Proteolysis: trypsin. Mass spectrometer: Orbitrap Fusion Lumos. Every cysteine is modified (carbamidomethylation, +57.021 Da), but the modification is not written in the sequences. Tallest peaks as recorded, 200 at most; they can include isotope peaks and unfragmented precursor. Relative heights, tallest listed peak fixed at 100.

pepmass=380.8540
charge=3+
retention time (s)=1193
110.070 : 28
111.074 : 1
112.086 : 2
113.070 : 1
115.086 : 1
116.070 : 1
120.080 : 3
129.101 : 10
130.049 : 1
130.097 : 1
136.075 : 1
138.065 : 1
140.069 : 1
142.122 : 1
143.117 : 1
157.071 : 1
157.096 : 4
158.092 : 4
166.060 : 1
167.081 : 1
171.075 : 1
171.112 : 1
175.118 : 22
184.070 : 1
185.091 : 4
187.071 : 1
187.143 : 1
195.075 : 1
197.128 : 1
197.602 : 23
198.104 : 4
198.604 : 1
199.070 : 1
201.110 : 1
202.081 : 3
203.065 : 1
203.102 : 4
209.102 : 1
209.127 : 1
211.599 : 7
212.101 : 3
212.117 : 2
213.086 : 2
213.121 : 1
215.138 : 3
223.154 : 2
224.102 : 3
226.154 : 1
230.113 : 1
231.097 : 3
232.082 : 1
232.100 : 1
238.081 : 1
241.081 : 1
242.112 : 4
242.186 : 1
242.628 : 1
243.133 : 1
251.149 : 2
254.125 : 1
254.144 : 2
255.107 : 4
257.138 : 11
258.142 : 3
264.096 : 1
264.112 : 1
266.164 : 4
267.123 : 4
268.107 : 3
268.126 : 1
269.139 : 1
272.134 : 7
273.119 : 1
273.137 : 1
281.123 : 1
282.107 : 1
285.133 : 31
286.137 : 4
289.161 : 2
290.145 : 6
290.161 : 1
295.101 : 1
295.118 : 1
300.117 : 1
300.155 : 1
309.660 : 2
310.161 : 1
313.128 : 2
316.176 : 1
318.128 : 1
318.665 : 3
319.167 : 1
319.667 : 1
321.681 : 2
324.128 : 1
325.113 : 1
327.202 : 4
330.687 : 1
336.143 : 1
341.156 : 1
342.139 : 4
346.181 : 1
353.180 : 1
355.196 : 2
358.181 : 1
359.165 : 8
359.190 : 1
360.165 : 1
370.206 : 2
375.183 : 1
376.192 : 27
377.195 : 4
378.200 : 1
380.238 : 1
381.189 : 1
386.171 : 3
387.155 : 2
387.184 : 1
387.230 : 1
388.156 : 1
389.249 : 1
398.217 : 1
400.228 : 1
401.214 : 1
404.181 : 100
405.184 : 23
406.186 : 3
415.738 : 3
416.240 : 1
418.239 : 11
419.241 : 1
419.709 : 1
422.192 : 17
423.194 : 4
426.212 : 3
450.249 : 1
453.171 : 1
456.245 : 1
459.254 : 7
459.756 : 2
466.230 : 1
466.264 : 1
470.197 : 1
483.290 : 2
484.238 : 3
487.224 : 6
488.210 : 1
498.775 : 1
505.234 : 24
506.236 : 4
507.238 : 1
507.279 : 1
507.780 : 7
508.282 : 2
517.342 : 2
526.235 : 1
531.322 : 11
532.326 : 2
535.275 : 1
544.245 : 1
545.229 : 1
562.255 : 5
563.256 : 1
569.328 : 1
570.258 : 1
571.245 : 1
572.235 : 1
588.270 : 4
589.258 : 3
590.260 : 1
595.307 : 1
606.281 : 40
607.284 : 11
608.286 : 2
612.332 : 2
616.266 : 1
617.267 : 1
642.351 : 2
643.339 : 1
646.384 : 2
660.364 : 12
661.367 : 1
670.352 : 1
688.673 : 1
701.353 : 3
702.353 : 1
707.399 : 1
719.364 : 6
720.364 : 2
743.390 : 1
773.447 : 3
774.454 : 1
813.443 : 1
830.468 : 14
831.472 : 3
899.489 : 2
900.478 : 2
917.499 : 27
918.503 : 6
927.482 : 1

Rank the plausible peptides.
{"HFHITESNR": "almost certain"}

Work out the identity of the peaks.
b3-H2O 404.18; y5 606.28; b2 285.13; H immonium 110.07; y3 376.19; y4 505.23; b3-H2O isotope 405.18; y1 175.12; b3 422.19; y5 isotope 607.28; a2 257.14; y3-NH3 359.17; y2-NH3 272.13; b3++ 211.60; y6 719.36; y4-H2O 487.22; b2 isotope 286.14; y4 isotope 506.24; y5-H2O 588.27; y1-NH3 158.09; b2-H2O 267.12; b3 isotope 423.19; internal TE-CO 203.10; y3 isotope 377.20; b3-H2O 2nd isotope 406.19; internal TE 231.10; b5++ 318.67; F immonium 120.08; y6-H2O 701.35; b3++ isotope 212.10; y5-NH3 589.26; internal SN 202.08; internal IT 215.14; a2 isotope 258.14; b5-H2O++ 309.66; y2 289.16; R-NH3 immonium 112.09; internal TE-H2O 213.09; y6 isotope 720.36; internal HI-CO 223.15; internal HI 251.15; y5 2nd isotope 608.29; internal IT-H2O 197.13; H immonium isotope 111.07; y3 2nd isotope 378.20; y4-NH3 488.21; y3-H2O 358.18; internal IT-CO 187.14; y6-H2O isotope 702.35; b4 535.28; internal TES 318.13; y7-H2O++ 419.71; y3-NH3 isotope 360.17; b2-H2O isotope 268.13; y4 2nd isotope 507.24; y2 isotope 290.16; b5-H2O++ isotope 310.16; a4 507.28; internal SN-H2O 184.07; internal TES-H2O 300.12; internal FHI 398.22; precursor-NH3+++ 375.18; y5-NH3 isotope 590.26; b5++ isotope 319.17; internal TE isotope 232.10; y2-NH3 isotope 273.14

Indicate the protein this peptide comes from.
Xylose isomerase domain protein TIM barrel (Fjoh_4045, A5FCK9), residues 203 to 211.

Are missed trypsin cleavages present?
Missed sites: 0.